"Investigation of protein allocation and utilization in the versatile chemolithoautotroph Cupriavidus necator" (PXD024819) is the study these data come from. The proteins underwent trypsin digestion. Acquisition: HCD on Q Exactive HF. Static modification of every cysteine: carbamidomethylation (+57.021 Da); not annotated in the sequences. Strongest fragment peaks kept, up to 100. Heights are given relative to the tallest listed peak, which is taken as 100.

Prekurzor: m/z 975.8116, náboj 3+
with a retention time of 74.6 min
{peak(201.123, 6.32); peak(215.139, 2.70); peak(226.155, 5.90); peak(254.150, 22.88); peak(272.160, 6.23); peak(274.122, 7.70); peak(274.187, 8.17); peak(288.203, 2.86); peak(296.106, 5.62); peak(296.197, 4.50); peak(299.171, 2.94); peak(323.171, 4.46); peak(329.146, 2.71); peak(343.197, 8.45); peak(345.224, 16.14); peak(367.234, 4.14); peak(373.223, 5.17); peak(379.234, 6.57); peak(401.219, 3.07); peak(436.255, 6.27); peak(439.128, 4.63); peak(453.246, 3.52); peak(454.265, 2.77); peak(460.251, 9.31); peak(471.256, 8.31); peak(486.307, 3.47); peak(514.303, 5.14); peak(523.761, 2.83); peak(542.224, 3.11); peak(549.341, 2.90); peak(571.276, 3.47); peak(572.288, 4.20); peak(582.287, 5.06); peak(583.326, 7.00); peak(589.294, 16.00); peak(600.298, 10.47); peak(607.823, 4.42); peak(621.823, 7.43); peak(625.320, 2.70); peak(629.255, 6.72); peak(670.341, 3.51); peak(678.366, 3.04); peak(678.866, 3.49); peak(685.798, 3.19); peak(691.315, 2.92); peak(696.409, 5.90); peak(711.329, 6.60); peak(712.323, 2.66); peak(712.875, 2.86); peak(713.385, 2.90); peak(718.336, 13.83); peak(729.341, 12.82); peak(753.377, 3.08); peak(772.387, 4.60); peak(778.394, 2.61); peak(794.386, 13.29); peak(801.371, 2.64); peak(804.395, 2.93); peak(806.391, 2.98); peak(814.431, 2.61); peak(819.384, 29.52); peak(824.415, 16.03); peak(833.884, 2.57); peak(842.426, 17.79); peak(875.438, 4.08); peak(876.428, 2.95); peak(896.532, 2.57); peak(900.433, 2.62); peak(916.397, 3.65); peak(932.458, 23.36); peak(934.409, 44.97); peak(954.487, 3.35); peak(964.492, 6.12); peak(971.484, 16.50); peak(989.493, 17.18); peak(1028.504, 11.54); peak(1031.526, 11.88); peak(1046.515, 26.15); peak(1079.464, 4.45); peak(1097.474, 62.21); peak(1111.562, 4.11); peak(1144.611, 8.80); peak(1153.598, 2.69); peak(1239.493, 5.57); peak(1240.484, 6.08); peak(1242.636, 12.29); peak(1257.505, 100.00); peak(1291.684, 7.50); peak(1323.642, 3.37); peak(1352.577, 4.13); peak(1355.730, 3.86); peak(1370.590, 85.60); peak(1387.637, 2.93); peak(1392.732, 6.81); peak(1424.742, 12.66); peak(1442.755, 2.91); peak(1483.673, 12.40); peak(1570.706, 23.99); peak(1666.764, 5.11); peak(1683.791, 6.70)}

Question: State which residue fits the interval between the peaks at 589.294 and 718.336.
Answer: The spacing comes out at 129.042. That corresponds to glutamate (E), residue mass 129.043.

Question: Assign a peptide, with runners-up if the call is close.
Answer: ATVAQEEIFGPVLSIICYDTEEDAVR
Confidence in the match: 99%

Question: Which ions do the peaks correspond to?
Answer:
201.123	internal TV
254.150	b3-H2O
272.160	b3
274.122	internal IC
274.187	y2
299.171	internal VAQ
329.146	internal AQE
343.197	b4
345.224	y3
367.234	internal GPVL
401.219	internal FGPV
439.128	internal CYD
453.246	b5-H2O
460.251	y4
471.256	b5
582.287	b6-H2O
589.294	y5
600.298	b6
629.255	y10++
685.798	y11++
711.329	b7-H2O
718.336	y6
729.341	b7
801.371	y7-H2O
814.431	a8
819.384	y7
824.415	b8-H2O
833.884	y14-NH3++
842.426	b8
916.397	y8-H2O
934.409	y8
971.484	b9-H2O
989.493	b9
1028.504	b10-H2O
1046.515	b10
1079.464	y9-H2O
1097.474	y9
1239.493	y10-H2O
1240.484	y10-NH3
1242.636	b12
1257.505	y10
1352.577	y11-H2O
1355.730	b13
1370.590	y11
1424.742	b14-H2O
1442.755	b14
1483.673	y12
1570.706	y13
1666.764	y14-NH3
1683.791	y14